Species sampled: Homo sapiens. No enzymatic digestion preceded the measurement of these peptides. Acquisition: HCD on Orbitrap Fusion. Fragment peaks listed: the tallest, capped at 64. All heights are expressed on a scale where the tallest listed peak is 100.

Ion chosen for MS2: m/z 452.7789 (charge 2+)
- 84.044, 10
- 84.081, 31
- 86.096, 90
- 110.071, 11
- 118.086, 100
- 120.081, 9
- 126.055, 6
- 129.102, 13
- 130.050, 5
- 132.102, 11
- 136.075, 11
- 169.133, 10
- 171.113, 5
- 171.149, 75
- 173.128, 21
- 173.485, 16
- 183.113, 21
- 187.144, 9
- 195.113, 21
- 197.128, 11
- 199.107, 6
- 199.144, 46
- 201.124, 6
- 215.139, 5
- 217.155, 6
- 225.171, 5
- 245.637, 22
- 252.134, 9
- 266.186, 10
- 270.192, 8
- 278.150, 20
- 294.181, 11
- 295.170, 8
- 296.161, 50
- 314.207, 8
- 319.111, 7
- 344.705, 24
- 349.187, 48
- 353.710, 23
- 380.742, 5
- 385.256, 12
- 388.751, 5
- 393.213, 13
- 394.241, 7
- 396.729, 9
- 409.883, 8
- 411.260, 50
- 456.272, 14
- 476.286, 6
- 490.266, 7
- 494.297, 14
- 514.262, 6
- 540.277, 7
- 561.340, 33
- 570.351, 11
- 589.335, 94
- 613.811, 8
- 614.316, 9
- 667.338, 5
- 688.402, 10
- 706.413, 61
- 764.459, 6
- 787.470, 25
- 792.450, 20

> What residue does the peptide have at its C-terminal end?
V, valine.

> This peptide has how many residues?
Peptide length = 9 residues.

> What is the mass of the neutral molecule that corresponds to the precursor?
Taking the proton mass 1.00728 off the m/z and then multiplying by 2 gives 903.543 Da.

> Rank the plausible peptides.
VVPPTPPVV
Probability: 99%

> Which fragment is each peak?
118.086: y1
217.155: y2
314.207: y3
411.260: y4
706.413: y7
199.144: b2
494.297: b5
688.402: b7
787.470: b8
476.286: b5-H2O
171.149: a2
278.150: int. PPT-H2O
294.181: int. VPP
296.161: int. PPT
393.213: int. PPTP
490.266: int. PPTPP
589.335: int. PPTPPV

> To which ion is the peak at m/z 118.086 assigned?
m/z 118.086 represents y1, namely the last residue (V), charge 1+.

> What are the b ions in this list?
b2, b5, b7 and b8.